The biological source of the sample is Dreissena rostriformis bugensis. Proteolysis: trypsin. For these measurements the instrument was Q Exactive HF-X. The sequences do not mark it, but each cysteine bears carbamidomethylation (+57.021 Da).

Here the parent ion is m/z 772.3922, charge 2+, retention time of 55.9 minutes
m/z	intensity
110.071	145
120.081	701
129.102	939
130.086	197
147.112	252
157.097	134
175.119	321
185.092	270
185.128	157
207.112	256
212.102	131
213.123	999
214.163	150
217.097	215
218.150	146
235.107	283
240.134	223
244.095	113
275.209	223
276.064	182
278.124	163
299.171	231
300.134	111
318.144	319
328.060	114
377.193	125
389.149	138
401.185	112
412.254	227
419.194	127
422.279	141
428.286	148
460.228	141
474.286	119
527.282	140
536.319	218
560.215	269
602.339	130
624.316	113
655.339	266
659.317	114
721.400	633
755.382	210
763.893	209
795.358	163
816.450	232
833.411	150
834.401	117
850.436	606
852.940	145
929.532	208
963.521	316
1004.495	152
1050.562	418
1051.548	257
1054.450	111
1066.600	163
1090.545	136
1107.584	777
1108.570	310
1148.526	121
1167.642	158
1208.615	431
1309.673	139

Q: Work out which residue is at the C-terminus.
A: The residue is lysine (K).

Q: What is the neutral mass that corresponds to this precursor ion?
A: 1542.770 Da [(m/z − 1.00728) × 2].

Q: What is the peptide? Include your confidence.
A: FSTTGSLEGQNFKK
Estimated confidence: high, 99%

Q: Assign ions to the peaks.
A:
- 120.081: immonium F
- 129.102: y1-H2O
- 130.086: y1-NH3
- 147.112: y1
- 207.112: a2
- 217.097: b2-H2O
- 235.107: b2
- 275.209: y2
- 318.144: b3-H2O
- 419.194: b4-H2O
- 422.279: y3
- 536.319: y4
- 655.339: y12²⁺
- 721.400: y6
- 763.893: precursor-NH3²⁺
- 833.411: y7-NH3
- 850.436: y7
- 963.521: y8
- 1050.562: y9
- 1090.545: y10-NH3
- 1107.584: y10
- 1208.615: y11
- 1309.673: y12